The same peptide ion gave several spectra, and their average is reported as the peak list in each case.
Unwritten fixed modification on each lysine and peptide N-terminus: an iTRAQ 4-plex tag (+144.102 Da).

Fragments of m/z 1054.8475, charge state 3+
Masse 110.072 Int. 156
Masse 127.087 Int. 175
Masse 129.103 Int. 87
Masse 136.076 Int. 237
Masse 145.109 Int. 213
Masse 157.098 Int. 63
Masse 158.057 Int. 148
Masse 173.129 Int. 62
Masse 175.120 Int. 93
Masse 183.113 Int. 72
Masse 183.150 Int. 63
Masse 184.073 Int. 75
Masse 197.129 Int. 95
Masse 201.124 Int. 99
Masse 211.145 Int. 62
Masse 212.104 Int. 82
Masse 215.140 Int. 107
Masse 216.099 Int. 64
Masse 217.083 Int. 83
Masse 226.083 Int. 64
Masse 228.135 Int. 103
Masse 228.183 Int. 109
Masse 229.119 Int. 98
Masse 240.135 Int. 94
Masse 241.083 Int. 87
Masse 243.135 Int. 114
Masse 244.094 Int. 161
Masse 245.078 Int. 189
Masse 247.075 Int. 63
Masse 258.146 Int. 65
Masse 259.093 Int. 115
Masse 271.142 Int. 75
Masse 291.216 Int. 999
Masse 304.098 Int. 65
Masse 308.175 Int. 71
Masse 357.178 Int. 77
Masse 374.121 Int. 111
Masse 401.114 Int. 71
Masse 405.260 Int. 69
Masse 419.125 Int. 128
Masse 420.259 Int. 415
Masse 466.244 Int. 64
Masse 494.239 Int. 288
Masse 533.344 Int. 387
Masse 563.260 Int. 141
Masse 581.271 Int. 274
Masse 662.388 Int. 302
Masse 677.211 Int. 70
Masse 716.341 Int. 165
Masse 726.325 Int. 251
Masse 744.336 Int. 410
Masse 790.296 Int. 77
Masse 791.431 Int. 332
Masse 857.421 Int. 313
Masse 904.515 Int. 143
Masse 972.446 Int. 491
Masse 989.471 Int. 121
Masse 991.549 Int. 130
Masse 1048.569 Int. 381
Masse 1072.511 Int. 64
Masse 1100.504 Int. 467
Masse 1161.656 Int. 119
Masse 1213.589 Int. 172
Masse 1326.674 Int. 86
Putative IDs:
#1 YGESYLDQILNGMDEELGSLEELEK 0.99
Modified residues: only the fixed ones
Bonds covered: 18 of 24
Stretches of unproven order: G2-E3, N11-E16
Assigned peaks: 291.216 [y1], 420.259 [y2], 533.344 [y3], 662.388 [y4], 791.431 [y5], 904.515 [y6], 991.549 [y7], 1048.569 [y8], 1161.656 [y9], 308.175 [b1], 494.239 [b3], 581.271 [b4], 744.336 [b5], 857.421 [b6], 972.446 [b7], 1100.504 [b8], 1213.589 [b9], 1326.674 [b10], 563.260 [b4-H2O], 726.325 [b5-H2O], 466.244 [a3], 716.341 [a5], 1072.511 [a8], 173.129 [internal-SL-CO], 183.113 [internal-SL-H2O], 201.124 [internal-SL], 215.140 [internal-EL-CO], 216.099 [internal-DQ-CO], 217.083 [internal-ES], 228.135 [internal-LN], 229.119 [internal-LD], 240.135 [internal-LGS-H2O], 241.083 [internal-EE-H2O], 243.135 [internal-EL], 244.094 [internal-DQ], 245.078 [internal-DE], 247.075 [internal-MD], 258.146 [internal-LGS], 259.093 [internal-EE], 304.098 [internal-GMD], 357.178 [internal-LDQ], 374.121 [internal-DEE], 136.076 [imm Y], 145.109 [cleaved tag]

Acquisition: The sample is from Plasmodium falciparum. Fragmentation | HCD.